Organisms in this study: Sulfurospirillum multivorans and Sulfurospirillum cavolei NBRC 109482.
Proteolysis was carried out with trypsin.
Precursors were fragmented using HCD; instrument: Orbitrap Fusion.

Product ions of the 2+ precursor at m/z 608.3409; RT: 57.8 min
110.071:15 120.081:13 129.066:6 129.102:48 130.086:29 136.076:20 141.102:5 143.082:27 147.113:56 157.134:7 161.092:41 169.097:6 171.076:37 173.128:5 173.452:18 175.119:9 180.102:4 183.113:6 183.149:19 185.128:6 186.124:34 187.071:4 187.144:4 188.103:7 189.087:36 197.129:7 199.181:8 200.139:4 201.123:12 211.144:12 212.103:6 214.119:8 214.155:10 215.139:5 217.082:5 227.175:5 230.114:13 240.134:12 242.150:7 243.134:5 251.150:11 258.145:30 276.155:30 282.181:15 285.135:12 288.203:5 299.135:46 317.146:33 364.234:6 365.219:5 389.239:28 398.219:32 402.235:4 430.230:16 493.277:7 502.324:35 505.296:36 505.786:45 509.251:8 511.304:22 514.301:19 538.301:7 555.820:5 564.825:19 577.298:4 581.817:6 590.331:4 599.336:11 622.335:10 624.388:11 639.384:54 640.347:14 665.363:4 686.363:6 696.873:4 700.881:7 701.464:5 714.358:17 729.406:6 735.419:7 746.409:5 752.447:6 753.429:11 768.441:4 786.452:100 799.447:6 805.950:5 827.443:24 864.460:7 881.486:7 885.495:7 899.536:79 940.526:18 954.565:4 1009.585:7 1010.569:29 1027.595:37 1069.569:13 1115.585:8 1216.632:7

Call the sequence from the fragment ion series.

The neutral mass calculated from the precursor m/z 608.3409 and charge 2+ is 1214.667 Da.

Reading the y ions from the C-terminus, with water plus a proton (19.018) as the start:
y1 147.113: +128.095 = K
y2 276.155: +129.042 = E
y3 389.239: +113.084 = L/I
y4 502.324: +113.085 = L/I
y5 639.384: +137.060 = H
y6 786.452: +147.068 = F
y7 899.536: +113.084 = L/I
y8 1027.595: +128.059 = Q
Taking the last y ion from MH+ leaves 188.08 = a gap that may be G + M, or S + T (this step gives no order)

b ions, from the N-terminus, starting at a proton (1.007):
b2 189.087: +188.080 = a gap that may be G + M, or S + T (this step gives no order)
b3 317.146: +128.059 = Q
b4 430.230: +113.084 = L/I
b5 577.298: +147.068 = F
b6 714.358: +137.060 = H
b7 827.443: +113.085 = L/I
b8 940.526: +113.083 = L/I
b9 1069.569: +129.043 = E
From the final b ion to the full peptide (MH+, water subtracted): 128.09 = K

Sequence with mass gaps: [gap 188.080]QLFHLLEK. Leu and Ile weigh the same, so both are written L.

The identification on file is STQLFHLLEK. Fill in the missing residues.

- ST: calculated 188.080, observed 188.080
Its calculated mass is 1214.666 Da, and the precursor gives 1214.667.

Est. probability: 99%
Fragment annotation: y6 (786.452) | y7 (899.536) | y1 (147.113) | y5 (639.384) | y1-H2O (129.102) | b3-H2O (299.135) | y8-NH3^2+ (505.786) | a2 (161.092) | b2-H2O (171.076) | y8 (1027.595) | b2 (189.087) | y8-H2O^2+ (505.296) | y4 (502.324) | b3 (317.146) | internal LFH (398.219) | y2-H2O (258.145) | y2 (276.155) | y8-NH3 (1010.569) | y1-NH3 (130.086) | y3 (389.239) | b7 (827.443) | internal LFHL (511.304) | y9^2+ (564.825) | y8^2+ (514.301) | b8 (940.526) | b6 (714.358) | b4 (430.230) | imm. H (110.071) | b9 (1069.569) | imm. F (120.081) | internal TQ (230.114) | internal FH (285.135) | internal HL (251.150) | precursor-H2O^2+ (599.336) | internal QL-CO (214.155) | internal LL-CO (199.181) | internal HLLE (493.277) | y8-H2O (1009.585) | internal QL (242.150) | internal TQ-H2O (212.103) | internal HLL (364.234) | a7 (799.447) | a6 (686.363) | internal LL (227.175) | y9-H2O^2+ (555.820) | internal LE (243.134) | internal LE-CO (215.139) | a4 (402.235) | b5 (577.298) | y6-H2O (768.441)